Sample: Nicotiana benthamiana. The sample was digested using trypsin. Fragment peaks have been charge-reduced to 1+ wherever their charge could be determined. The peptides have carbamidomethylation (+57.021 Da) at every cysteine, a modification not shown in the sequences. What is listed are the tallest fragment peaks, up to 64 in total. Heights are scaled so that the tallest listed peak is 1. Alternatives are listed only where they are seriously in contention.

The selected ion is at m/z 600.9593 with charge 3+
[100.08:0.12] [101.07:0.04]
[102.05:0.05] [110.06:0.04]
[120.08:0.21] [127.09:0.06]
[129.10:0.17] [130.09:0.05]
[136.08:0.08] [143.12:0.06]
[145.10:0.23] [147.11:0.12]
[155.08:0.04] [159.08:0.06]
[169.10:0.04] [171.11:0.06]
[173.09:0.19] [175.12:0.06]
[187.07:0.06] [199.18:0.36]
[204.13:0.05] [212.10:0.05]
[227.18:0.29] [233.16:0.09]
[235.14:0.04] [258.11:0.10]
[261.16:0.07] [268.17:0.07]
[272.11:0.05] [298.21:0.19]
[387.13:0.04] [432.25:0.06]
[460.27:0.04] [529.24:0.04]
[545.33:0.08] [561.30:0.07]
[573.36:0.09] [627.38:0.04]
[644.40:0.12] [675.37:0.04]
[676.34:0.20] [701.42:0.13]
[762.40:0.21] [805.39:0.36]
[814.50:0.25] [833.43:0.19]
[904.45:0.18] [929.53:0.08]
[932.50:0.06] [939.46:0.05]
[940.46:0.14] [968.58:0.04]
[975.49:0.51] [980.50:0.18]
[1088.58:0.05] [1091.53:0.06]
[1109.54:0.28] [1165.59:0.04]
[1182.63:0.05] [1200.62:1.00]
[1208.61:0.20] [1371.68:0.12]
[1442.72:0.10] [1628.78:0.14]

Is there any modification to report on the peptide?
No reportable modification.

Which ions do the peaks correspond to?
y1 +K	147.11
y6	675.37
y7 +S	762.40
y8 +A	833.43
y9 +F	980.50
y10 +E	1109.54
y11 +V	1208.61
y12 +Y	1371.68
y13 +A	1442.72
y15 +GE	1628.78
b2 +AT	173.09
y1-H2O	129.10
y1-NH3	130.09
y10-H2O	1091.53
b2-H2O	155.08
b3-H2O	212.10
a2	145.10
internal-GEA	258.11
Imm-E	102.05
Imm-F	120.08
Imm-Y	136.08

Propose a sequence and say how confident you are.
1) ATGEAYVEFASAEEAKK (prob. 99%)

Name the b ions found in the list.
b2.